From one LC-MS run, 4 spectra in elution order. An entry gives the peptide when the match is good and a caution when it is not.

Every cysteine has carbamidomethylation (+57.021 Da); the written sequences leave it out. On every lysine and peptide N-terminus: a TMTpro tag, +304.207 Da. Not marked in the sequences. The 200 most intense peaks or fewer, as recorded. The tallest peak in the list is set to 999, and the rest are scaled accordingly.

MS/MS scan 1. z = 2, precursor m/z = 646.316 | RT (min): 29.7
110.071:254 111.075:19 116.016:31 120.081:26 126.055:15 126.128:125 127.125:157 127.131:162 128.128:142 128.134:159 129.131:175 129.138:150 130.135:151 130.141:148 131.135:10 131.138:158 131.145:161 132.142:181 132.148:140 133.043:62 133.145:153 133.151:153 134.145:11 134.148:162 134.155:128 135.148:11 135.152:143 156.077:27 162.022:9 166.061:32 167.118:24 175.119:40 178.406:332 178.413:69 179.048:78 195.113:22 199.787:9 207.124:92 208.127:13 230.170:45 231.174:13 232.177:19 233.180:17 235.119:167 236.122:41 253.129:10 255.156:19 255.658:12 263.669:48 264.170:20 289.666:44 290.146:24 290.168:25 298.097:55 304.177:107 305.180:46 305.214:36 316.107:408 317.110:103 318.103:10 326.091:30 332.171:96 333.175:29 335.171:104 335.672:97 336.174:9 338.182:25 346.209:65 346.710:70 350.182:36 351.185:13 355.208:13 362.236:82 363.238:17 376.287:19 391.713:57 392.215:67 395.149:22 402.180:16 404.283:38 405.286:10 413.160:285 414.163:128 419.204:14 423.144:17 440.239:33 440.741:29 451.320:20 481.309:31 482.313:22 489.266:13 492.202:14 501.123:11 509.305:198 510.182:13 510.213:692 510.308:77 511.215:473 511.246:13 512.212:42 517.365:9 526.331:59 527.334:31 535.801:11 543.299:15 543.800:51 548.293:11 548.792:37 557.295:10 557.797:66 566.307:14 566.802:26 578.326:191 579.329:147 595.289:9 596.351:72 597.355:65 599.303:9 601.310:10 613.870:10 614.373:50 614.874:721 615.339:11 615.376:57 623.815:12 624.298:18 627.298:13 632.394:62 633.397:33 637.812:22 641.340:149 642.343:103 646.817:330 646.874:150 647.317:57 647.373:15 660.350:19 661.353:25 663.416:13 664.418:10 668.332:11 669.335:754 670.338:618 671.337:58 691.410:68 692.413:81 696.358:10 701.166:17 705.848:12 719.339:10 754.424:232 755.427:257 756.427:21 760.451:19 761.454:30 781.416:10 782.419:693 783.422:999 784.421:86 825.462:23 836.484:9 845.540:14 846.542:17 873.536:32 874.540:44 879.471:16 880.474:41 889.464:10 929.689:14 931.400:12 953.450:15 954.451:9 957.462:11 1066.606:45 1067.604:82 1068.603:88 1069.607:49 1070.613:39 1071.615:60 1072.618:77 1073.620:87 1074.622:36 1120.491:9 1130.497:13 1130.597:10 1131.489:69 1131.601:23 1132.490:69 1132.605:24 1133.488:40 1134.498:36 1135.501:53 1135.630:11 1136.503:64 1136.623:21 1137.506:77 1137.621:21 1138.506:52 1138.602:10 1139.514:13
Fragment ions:
mz,ion
179.048,y1
316.107,y2
413.160,y3
510.213,y4
362.236,b1
509.305,b2
669.335,b3
782.419,b4
879.471,b5
557.295,b7^2
298.097,y2-H2O
395.149,y3-H2O
492.202,y4-H2O
548.293,b7-H2O^2
481.309,a2
641.340,a3
754.424,a4
332.171,internal-PPH
110.071,immonium H
120.081,immonium F
133.043,immonium C(cam)
305.214,intact tag
126.128,reporter ion
127.125,reporter ion
127.131,reporter ion
128.128,reporter ion
128.134,reporter ion
129.131,reporter ion
129.138,reporter ion
130.135,reporter ion
130.141,reporter ion
131.135,reporter ion
131.138,reporter ion
131.145,reporter ion
132.142,reporter ion
132.148,reporter ion
133.145,reporter ion
133.151,reporter ion
134.145,reporter ion
134.148,reporter ion
134.155,reporter ion
135.148,reporter ion
135.152,reporter ion
111.075,immonium H isotope
317.110,y2 isotope
333.175,internal-PPH isotope
363.238,b1 isotope
414.163,y3 isotope
510.308,b2 isotope
511.215,y4 isotope
642.343,a3 isotope
670.338,b3 isotope
671.337,b3 2nd isotope
Call: GFCLPPHC
Match confidence: 99%
Alternative assignments: -

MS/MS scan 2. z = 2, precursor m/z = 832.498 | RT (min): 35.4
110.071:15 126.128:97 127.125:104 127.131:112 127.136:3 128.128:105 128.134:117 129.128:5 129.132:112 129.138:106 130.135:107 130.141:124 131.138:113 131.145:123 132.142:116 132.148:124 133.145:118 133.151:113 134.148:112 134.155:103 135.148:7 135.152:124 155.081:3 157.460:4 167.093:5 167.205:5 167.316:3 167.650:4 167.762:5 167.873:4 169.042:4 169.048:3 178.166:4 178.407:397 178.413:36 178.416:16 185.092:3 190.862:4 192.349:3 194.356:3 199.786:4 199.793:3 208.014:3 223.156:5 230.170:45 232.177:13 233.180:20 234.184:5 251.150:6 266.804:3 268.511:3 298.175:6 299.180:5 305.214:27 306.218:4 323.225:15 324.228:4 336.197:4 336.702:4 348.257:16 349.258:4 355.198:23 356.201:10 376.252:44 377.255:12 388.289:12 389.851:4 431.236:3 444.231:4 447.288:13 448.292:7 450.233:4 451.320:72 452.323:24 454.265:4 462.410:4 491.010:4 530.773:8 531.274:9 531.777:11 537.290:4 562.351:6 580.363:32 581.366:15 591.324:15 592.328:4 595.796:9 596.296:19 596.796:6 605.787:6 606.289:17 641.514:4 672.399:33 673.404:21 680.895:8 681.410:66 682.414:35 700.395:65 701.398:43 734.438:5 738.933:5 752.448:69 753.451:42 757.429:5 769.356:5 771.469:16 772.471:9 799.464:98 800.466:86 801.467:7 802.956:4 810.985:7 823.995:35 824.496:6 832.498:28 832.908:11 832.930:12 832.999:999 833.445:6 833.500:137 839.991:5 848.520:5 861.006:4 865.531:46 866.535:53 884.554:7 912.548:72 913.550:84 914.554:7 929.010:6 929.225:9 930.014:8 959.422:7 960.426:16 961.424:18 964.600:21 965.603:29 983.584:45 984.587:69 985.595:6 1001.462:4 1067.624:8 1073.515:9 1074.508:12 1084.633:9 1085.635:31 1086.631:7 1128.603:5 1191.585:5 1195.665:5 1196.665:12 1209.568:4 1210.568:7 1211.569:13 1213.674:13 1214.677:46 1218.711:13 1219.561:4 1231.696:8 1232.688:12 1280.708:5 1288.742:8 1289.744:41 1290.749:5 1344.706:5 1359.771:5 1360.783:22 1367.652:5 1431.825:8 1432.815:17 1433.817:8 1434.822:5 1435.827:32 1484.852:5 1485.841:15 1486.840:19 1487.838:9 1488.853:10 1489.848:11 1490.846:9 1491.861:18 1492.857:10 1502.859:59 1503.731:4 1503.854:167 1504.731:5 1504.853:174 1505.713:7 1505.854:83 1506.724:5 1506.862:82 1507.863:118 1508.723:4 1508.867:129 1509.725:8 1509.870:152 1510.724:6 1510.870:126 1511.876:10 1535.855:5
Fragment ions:
mz,ion
451.320,y1
580.363,y2
681.410,y3
752.448,y4
865.531,y5
964.600,y6
1288.742,y10
376.252,b1
447.288,b2
700.395,b5
799.464,b6
912.548,b7
983.584,b8
1084.633,b9
1213.674,b10
562.351,y2-H2O
734.438,y4-H2O
1195.665,b10-H2O
348.257,a1
672.399,a5
771.469,a6
884.554,a7
832.498,prec^2
305.214,intact tag
126.128,reporter ion
127.125,reporter ion
127.131,reporter ion
127.136,reporter ion
128.128,reporter ion
128.134,reporter ion
129.128,reporter ion
129.132,reporter ion
129.138,reporter ion
130.135,reporter ion
130.141,reporter ion
131.138,reporter ion
131.145,reporter ion
132.142,reporter ion
132.148,reporter ion
133.145,reporter ion
133.151,reporter ion
134.148,reporter ion
134.155,reporter ion
135.148,reporter ion
135.152,reporter ion
306.218,intact tag isotope
349.258,a1 isotope
377.255,b1 isotope
448.292,b2 isotope
452.323,y1 isotope
581.366,y2 isotope
673.404,a5 isotope
682.414,y3 isotope
701.398,b5 isotope
753.451,y4 isotope
772.471,a6 isotope
800.466,b6 isotope
801.467,b6 2nd isotope
913.550,b7 isotope
914.554,b7 2nd isotope
Call: AAN[Ammonia-loss]GVVLATEK
Match confidence: 70%
Alternative assignments: -

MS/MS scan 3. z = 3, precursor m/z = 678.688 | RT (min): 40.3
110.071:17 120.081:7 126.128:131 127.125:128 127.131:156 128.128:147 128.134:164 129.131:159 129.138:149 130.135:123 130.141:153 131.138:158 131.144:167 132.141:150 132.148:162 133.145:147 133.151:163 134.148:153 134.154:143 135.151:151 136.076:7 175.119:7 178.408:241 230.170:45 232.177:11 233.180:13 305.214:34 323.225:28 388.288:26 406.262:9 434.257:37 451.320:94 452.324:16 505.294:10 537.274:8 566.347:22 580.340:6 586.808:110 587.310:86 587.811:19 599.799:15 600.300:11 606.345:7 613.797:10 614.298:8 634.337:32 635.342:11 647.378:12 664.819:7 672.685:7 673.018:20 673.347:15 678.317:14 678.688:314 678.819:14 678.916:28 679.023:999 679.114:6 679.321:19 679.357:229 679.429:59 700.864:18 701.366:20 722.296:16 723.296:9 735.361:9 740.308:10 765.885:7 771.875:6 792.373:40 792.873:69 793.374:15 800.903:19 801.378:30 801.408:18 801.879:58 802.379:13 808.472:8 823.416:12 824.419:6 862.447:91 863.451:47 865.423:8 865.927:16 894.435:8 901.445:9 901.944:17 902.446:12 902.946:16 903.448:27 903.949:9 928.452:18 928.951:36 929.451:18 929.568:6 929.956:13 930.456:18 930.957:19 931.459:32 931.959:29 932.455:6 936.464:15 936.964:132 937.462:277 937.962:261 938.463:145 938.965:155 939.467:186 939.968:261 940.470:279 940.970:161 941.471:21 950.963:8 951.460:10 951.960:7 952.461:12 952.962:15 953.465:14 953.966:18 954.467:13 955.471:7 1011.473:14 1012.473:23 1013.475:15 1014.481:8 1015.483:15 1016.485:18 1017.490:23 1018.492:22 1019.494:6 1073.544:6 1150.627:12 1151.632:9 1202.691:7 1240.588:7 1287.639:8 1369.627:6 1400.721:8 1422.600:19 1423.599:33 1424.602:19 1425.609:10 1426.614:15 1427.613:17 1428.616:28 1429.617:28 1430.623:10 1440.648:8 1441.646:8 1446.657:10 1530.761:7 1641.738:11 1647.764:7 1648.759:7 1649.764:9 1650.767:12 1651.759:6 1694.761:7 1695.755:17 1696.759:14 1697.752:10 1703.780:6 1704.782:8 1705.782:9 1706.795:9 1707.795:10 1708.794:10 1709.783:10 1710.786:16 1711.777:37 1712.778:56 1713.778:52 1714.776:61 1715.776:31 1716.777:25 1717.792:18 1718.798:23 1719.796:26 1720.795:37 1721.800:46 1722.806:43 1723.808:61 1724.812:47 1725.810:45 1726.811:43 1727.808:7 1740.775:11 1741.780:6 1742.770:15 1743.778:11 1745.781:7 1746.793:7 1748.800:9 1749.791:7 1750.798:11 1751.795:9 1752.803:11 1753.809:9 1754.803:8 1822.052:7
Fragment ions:
mz,ion
451.320,y1
566.347,y2
808.472,y4
1073.544,y6
537.274,y6^2
586.808,y7^2
1287.639,y8
1400.721,y9
700.864,y9^2
800.903,y11^2
434.257,b1
505.294,b2
634.337,b3
862.447,b5
406.262,a1
606.345,a3
672.685,prec-H2O^3
673.018,prec-NH3^3
678.688,prec^3
305.214,intact tag
126.128,reporter ion
127.125,reporter ion
127.131,reporter ion
128.128,reporter ion
128.134,reporter ion
129.131,reporter ion
129.138,reporter ion
130.135,reporter ion
130.141,reporter ion
131.138,reporter ion
131.144,reporter ion
132.141,reporter ion
132.148,reporter ion
133.145,reporter ion
133.151,reporter ion
134.148,reporter ion
134.154,reporter ion
135.151,reporter ion
452.324,y1 isotope
587.310,y7^2 isotope
587.811,y7^2 2nd isotope
635.342,b3 isotope
673.347,prec-NH3^3 isotope
701.366,y9^2 isotope
801.408,y11^2 isotope
863.451,b5 isotope
Call: EAELDVNEELDK, carrying a sodium ion in place of a proton (+21.982 Da) at an undetermined site
Match confidence: 90%
Alternative assignments: -

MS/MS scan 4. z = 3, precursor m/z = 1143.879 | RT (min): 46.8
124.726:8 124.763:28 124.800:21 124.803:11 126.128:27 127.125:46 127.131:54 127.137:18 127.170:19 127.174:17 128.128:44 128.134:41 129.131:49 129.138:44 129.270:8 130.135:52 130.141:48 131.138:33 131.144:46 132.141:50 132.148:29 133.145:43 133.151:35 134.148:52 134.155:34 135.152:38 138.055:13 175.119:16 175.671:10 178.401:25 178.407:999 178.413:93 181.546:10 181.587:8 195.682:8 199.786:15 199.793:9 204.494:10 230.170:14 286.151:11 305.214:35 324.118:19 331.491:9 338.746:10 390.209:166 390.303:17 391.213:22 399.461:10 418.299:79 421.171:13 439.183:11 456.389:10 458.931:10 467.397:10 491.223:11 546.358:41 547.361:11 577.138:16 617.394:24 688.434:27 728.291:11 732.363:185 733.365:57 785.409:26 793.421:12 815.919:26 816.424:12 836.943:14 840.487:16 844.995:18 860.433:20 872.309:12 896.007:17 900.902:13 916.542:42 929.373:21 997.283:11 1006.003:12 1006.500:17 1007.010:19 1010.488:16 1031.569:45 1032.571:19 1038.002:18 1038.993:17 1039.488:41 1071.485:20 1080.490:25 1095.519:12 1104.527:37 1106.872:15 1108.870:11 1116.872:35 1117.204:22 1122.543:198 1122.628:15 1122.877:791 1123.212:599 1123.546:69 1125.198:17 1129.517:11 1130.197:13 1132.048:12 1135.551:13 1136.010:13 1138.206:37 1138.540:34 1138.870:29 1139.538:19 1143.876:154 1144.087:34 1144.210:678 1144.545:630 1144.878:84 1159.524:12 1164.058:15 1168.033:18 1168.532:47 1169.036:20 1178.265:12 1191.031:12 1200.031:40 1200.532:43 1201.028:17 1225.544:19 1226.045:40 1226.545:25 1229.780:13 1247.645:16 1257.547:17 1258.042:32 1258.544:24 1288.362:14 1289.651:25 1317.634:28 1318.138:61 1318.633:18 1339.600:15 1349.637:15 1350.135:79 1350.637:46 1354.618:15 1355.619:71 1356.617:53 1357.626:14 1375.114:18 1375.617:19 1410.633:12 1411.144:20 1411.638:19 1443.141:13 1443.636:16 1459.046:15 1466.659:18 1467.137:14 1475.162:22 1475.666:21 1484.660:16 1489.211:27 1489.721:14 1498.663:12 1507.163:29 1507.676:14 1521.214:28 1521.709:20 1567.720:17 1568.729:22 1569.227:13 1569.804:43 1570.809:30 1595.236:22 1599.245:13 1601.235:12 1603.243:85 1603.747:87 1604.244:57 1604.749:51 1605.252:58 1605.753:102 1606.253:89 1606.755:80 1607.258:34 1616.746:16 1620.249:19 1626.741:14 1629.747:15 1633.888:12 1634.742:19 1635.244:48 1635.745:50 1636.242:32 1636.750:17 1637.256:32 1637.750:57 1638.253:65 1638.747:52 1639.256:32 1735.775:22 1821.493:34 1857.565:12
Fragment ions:
mz,ion
175.119,y1
390.209,y4
732.363,y8
1104.527,y12
1355.619,y15
1484.660,y16
1200.031,y25^2
1257.547,y26^2
418.299,b1
546.358,b2
617.394,b3
688.434,b4
916.542,b6
1031.569,b7
1289.651,b9
815.919,b13^2
1038.002,b17^2
1349.637,b24^2
286.151,y3-NH3
1466.659,y16-H2O
1168.033,y25-CH4SO^2
1191.031,y25-H2O^2
1225.544,y26-CH4SO^2
390.303,a1
1122.543,prec-CH4SO^3
1138.206,prec-NH3^3
1143.876,prec^3
305.214,intact tag
126.128,reporter ion
127.125,reporter ion
127.131,reporter ion
127.137,reporter ion
128.128,reporter ion
128.134,reporter ion
129.131,reporter ion
129.138,reporter ion
130.135,reporter ion
130.141,reporter ion
131.138,reporter ion
131.144,reporter ion
132.141,reporter ion
132.148,reporter ion
133.145,reporter ion
133.151,reporter ion
134.148,reporter ion
134.155,reporter ion
135.152,reporter ion
391.213,y4 isotope
547.361,b2 isotope
733.365,y8 isotope
816.424,b13^2 isotope
1032.571,b7 isotope
1138.540,prec-NH3^3 isotope
1138.870,prec-NH3^3 2nd isotope
1168.532,y25-CH4SO^2 isotope
1169.036,y25-CH4SO^2 2nd isotope
1200.532,y25^2 isotope
1201.028,y25^2 2nd isotope
1226.045,y26-CH4SO^2 isotope
1226.545,y26-CH4SO^2 2nd isotope
1258.042,y26^2 isotope
1258.544,y26^2 2nd isotope
1356.617,y15 isotope
1357.626,y15 2nd isotope
Call: LQAALDDEEAGGRPAM[Oxidation]EPGN[Ammonia-loss]GSLDLGGDSAGR
Match confidence: 35%
Alternative assignments: -

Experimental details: The sample analysed here came from Homo sapiens. Sample details: strain: HCT116; material: cell lysate; extract: soluble fraction after 48-58 °C heat gradient; multiplexed treatments: water control, O-acetyl-ADP-ribose, ADP-ribose, nicotinamide, NAD, AMP (1 mM each). Enzyme used for proteolysis: trypsin. Which instrument and fragmentation? Orbitrap Fusion Lumos and HCD.